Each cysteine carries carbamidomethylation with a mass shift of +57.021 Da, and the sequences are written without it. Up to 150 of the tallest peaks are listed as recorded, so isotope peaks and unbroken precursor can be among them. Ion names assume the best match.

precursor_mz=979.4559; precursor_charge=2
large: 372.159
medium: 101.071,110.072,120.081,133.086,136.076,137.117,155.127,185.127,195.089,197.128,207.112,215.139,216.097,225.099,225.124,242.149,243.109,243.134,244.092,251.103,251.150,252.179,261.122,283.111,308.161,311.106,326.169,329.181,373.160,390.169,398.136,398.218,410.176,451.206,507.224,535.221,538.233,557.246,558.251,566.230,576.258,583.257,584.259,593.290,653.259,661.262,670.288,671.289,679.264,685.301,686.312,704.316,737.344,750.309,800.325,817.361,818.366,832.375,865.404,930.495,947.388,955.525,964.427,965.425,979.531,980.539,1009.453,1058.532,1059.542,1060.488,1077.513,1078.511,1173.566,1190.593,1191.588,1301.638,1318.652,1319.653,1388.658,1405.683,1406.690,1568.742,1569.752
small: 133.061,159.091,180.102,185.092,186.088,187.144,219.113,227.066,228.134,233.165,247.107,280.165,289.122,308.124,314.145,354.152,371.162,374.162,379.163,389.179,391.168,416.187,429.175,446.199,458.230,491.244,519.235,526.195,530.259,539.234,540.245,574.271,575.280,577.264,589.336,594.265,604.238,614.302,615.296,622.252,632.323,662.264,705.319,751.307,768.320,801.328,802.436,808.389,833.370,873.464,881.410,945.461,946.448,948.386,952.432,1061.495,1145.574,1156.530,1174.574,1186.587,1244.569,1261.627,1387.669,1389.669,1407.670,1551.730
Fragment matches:
y1: 133.061
y2: 261.122
y3: 389.179
y4: 446.199
y5: 583.257
y6: 670.288
y7: 817.361
y8: 964.427
y9: 1077.513
y10: 1190.593
y11: 1261.627
y12: 1318.652
y13: 1405.683
y14: 1568.742
b2: 243.134
b3: 390.169
b7: 768.320
b8: 881.410
y2-H2O: 243.109
y2-NH3: 244.092
y4-NH3: 429.175
y5-NH3: 566.230
y6-NH3: 653.259
y7-NH3: 800.325
y8-NH3: 947.388
y9-NH3: 1060.488
y9-H2O 2+: 530.259
y10-NH3: 1173.566
y12-NH3: 1301.638
y13-H2O: 1387.669
y13-NH3: 1388.658
b2-H2O: 225.124
b3-CH4SO: 326.169
b3-H2O: 372.159
b4-H2O: 535.221
b5-H2O: 622.252
b7-H2O: 750.309
b9-CH4SO: 930.495
b14-H2O: 1551.730
a2: 215.139
int(AL): 185.127
int(GQ): 186.088
int(HG): 195.089
int(SGA): 216.097
int(SH): 225.099
int(GAL): 242.149
int(YS): 251.103
int(M[Oxidation]Y-CO): 283.111
int(YSG): 308.124
int(M[Oxidation]Y): 311.106
int(GQQ): 314.145
int(SGAL): 329.181
int(YSGA): 379.163
int(M[Oxidation]YS): 398.136
int(SHGQ): 410.176
int(HGQQ): 451.206
int(FFSH): 519.235
Imm-Q: 101.071
Imm-H: 110.072
Imm-F: 120.081
Imm-Y: 136.076
b3-H2O isotope: 373.160
b3-H2O 2nd isotope: 374.162
b3 isotope: 391.168
y5 isotope: 584.259
y6 isotope: 671.289
b7-H2O isotope: 751.307
y7-NH3 isotope: 801.328
y7 isotope: 818.366
y8-NH3 isotope: 948.386
y8 isotope: 965.425
y9-NH3 isotope: 1061.495
y9 isotope: 1078.511
y10-NH3 isotope: 1174.574
y10 isotope: 1191.588
y12 isotope: 1319.653
y13-NH3 isotope: 1389.669
y13 isotope: 1406.690
y14 isotope: 1569.752
Leading candidate: ELM[Oxidation]YSGALLFFSHGQQN
Confidence: almost certain, 99%
PTMs: oxidation on M3
Elemental formula: C88H128N22O27S
Precursor mass error: -3.4 ppm
Explained intensity: 68%
Backbone bonds with an ion: 15 of 16
Neutral mass: 1956.897 Da
Order not fixed by the main ion series: E1-L2

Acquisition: Material from Homo sapiens was analysed. The fragments were produced by HCD.